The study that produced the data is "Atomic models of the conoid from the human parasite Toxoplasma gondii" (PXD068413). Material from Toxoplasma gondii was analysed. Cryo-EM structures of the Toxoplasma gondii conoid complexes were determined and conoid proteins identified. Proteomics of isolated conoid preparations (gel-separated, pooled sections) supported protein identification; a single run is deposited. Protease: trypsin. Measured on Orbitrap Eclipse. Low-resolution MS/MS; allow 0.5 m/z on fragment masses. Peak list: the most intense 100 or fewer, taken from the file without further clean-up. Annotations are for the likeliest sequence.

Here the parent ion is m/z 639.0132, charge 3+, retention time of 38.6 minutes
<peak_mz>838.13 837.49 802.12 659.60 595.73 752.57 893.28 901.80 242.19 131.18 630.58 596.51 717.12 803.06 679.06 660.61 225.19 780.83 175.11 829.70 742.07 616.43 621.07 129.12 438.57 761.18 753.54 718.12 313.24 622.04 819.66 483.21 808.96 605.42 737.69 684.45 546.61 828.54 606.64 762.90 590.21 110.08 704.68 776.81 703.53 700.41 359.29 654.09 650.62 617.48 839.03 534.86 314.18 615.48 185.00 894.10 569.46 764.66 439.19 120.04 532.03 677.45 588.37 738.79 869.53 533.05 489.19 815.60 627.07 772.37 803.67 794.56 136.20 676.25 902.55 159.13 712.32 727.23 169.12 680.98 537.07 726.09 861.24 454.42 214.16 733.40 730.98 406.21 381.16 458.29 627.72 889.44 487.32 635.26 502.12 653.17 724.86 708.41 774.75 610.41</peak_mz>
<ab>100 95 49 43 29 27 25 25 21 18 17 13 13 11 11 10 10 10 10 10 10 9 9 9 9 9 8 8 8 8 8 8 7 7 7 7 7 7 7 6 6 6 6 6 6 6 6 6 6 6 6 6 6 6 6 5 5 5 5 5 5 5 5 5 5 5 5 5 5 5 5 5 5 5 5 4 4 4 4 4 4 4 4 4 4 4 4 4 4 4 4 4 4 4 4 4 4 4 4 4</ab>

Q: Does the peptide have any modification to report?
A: No, there is none to report.

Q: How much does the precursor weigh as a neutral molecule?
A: Applying (m/z − 1.00728) × 3 yields 1914.018 Da.

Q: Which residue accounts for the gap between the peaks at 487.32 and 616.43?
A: Gap: 129.11 | Match: glutamate (E) | Residue mass: 129.04

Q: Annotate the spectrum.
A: 175.11 y1 | 487.32 y4 | 616.43 y5 | 659.60 y11²⁺ | 717.12 y12²⁺ | 752.57 y13²⁺ | 802.12 y14²⁺ | 837.49 y15²⁺ | 901.80 y16²⁺ | 242.19 b2 | 313.24 b3 | 483.21 b5 | 225.19 b2-NH3

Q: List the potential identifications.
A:
#1 LQAVADERDVTTEALKR [very strong]

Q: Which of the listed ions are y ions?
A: y1, y4, y5, y11, y12, y13, y14, y15 and y16.

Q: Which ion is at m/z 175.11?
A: Assignment for m/z 175.11: y1, i.e. the last residue (R), charge 1+.

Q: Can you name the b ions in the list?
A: b2, b3 and b5.